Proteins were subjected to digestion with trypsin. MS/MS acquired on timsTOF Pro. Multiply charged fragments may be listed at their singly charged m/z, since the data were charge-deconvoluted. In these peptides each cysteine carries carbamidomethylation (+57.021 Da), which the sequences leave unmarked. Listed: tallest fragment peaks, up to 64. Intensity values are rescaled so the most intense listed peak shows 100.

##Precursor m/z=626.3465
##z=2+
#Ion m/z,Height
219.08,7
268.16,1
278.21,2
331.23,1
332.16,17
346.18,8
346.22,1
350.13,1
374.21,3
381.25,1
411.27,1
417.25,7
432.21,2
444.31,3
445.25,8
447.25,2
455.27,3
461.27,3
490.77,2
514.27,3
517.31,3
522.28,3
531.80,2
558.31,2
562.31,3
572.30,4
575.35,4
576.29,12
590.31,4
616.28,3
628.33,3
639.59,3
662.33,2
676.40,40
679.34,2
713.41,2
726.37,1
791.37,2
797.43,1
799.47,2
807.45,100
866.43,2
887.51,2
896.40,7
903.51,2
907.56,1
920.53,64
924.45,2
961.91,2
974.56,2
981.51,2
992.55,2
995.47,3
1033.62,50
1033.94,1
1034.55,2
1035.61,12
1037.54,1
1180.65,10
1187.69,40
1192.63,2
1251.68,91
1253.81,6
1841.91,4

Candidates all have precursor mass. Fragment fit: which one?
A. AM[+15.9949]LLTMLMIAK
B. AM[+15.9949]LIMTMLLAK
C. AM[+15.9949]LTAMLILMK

B, which is AM[+15.9949]LIMTMLLAK. Matching b and y ions: 11 for A, 14 for B and 6 for C.

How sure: very strong, 99%
Marked peaks: b2 = 219.08, b3-CH4SO = 268.16, y3 = 331.23, b3 = 332.16, int. IMT = 346.18, b4-CH4SO = 381.25, y4 = 444.31, b4 = 445.25, y9++ = 517.31, y5 = 575.35, b5 = 576.29, y6 = 676.40, y7 = 807.45, y8-NH3 = 903.51, y8 = 920.53, y9 = 1033.62, b9 = 1034.55, y10 = 1180.65, prec = 1251.68